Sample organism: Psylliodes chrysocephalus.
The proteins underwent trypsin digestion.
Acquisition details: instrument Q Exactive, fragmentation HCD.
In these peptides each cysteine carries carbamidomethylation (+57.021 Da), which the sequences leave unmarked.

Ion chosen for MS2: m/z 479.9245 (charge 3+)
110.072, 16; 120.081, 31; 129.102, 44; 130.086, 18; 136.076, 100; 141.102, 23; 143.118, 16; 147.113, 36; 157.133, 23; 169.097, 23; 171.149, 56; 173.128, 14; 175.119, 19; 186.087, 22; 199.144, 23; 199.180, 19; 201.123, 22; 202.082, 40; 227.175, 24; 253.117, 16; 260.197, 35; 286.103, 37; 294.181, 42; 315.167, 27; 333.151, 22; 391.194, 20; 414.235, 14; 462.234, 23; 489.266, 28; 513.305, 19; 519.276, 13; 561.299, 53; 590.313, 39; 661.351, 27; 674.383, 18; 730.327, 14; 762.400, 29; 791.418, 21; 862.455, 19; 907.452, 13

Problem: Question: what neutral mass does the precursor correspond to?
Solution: 1436.752 Da, from (m/z − 1.00728) × 3.

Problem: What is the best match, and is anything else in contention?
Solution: VVSNLYTATGGDLK (99%)

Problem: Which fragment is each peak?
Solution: 129.10: y1-18 | 130.09: y1-17 | 136.08: imm Y | 147.11: y1 | 171.15: a2 | 199.14: b2 | 260.20: y2 | 315.17: int. SNL | 414.24: y4-18 | 489.27: y5 | 513.31: b5 | 590.31: y6 | 661.35: y7 | 762.40: y8 | 907.45: y9-18

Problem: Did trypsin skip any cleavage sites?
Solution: No missed sites.